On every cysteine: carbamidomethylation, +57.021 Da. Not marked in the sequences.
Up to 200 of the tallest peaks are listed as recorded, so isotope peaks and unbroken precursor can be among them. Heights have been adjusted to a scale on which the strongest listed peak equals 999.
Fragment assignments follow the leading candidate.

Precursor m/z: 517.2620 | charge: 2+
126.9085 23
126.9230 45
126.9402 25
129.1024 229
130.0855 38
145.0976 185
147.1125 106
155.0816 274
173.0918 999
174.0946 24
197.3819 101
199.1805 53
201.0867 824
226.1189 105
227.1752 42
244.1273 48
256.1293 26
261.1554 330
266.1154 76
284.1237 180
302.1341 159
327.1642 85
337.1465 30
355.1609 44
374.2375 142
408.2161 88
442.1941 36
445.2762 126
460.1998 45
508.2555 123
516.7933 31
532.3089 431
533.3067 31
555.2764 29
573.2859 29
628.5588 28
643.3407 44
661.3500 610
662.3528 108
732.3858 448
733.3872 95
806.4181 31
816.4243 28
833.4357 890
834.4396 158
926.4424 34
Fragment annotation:
y1-H2O 129.10
y1-NH3 130.09
y1 147.11
a2 173.09
a2+i 174.09
b2 201.09
y2-NH3 244.13
y2 261.16
b3-H2O 284.12
b3 302.13
b4-H2O 355.16
y3 374.24
y8-H2O(2+) 408.22
y4 445.28
p-H2O(2+) 508.26
y5 532.31
y6-H2O 643.34
y6 661.35
y6+i 662.35
y7 732.39
y7+i 733.39
y8 833.44
y8+i 834.44
Suggested sequence: AETAESALNK
Confidence: near certain
Could also be: none
Molecular formula: C42H72N12O18
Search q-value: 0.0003
From protein: Myosin heavy chain, striated muscle (AWC38_SpisGene5058, A0A2B4SM05)
Residues: 1897-1906
Residues whose order the peaks leave open: A1-E2

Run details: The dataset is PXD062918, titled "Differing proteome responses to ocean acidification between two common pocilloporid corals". Derived from Stylophora pistillata. The sample: material: whole body tissue; treatment: seawater pCO2 ~940 ppm; time: 62 days; medium: seawater at 28 C; method: Q Exactive HF, label-free. Cleaved with trypsin. Dissociation method: HCD.